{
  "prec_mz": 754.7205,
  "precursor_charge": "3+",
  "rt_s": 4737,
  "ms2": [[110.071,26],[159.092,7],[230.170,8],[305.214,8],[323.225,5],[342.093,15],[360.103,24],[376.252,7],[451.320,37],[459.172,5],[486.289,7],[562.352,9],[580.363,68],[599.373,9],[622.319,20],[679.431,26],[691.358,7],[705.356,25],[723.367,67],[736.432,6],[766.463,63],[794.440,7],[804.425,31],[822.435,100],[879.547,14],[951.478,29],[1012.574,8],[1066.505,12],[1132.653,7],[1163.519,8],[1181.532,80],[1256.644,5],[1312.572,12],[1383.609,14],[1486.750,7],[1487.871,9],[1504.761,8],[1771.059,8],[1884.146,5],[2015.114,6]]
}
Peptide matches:
* [+304.2071]-AMDTVEDDMAISVEK[+304.2071] (high)
Mods: a TMTpro tag on the N-terminus and a TMTpro tag on K15
Monoisotopic mass: 2261.1416 Da
Share of listed intensity explained: 83%
Backbone bonds with an ion: 13 of 14
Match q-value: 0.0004
Source protein: Squalene synthase (Fdft1, Q02769)
Location: 78-92
Protein's organism: Rattus norvegicus
Precursor neutral mass: 2261.140 Da
Fragment assignments:
822.435  b5
1181.532  b8
580.363  y2
723.367  b4
766.463  y4
451.320  y1
804.425  b5-H2O
951.478  b6
679.431  y3
705.356  b4-H2O
360.103  internal-EDD
622.319  b3
342.093  internal-EDD-H2O
879.547  y5
1383.609  b10
1066.505  b7
1312.572  b9
562.352  y2-H2O
1163.519  b8-H2O
305.214  cleaved tag
376.252  b1
794.440  a5
459.172  internal-VEDD

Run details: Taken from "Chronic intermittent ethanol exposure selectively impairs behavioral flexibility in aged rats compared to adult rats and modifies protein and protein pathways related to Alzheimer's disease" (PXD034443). Organism(s): Rattus norvegicus. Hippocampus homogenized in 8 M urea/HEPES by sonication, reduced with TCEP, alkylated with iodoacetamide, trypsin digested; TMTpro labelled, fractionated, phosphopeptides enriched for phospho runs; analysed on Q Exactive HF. Digestion was done with trypsin. MS/MS acquired on Q Exactive HF.